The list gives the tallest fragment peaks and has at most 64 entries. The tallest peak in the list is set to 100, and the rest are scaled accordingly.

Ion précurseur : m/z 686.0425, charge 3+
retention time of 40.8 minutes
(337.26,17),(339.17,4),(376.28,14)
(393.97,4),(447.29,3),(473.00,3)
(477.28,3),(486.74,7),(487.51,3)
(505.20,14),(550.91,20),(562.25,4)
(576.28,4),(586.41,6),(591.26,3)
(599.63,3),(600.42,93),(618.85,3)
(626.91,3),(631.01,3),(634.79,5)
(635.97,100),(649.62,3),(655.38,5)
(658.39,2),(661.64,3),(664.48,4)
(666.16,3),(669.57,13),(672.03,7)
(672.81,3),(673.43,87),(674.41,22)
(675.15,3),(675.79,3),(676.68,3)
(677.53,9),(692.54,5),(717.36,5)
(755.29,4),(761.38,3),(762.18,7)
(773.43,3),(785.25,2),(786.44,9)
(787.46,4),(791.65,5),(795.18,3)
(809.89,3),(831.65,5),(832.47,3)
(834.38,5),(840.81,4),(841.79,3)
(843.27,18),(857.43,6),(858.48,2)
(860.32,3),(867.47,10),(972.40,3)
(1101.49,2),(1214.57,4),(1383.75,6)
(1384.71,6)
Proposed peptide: (tmt)-EDQC(cam)PLQVALPAEK(tmt) - confident
Modifications: a TMT 6/10/11-plex tag on the N-terminus, carbamidomethylation on C4 and a TMT 6/10/11-plex tag on K14
Formula: C84[13C]8H152N20[15N]2O28S
Calculated mass: 2055.1076 Da
Precursor error: -0.9 ppm
Matched intensity: 68%
Backbone bonds with an ion: 9 of 13
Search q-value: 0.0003
Protein: Protein naked cuticle homolog 2 (NKD2, Q969F2)
Order taken from the database: E1-C4, P5-L6
Ion assignments: 376.28 y1 | 505.20 y2 | 576.28 y3 | 673.43 y4 | 337.26 y4^2+ | 786.44 y5 | 857.43 y6 | 762.18 b4 | 972.40 b6 | 550.91 b7^2+ | 600.42 b8^2+ | 635.97 b9^2+ | 1383.75 b10 | 655.38 y4-18 | 674.41 y4 M+1 | 787.46 y5 M+1 | 858.48 y6 M+1 | 1384.71 b10 M+1

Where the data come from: In terms of species, the sample is from Homo sapiens. Doxycycline-induced AT1R-APEX cells, biotin-phenol/H2O2 labeling, TCA precipitation, streptavidin enrichment, LysC/trypsin on-bead digestion, SL-TMT labeling and pooling, Sep-Pak C18; Orbitrap Fusion / Fusion Lumos LC-MS/MS. Recorded for this sample: material: cells (streptavidin-enriched proximity-labeled proteins); genotype: doxycycline-inducible AT1R-APEX overexpression; extract: biotin-streptavidin enrichment; method: TMT multiplexed labeling, Orbitrap. The proteins underwent trypsin digestion. Fragment ions were generated by CID. Expect fragment mass errors of up to 0.5 m/z.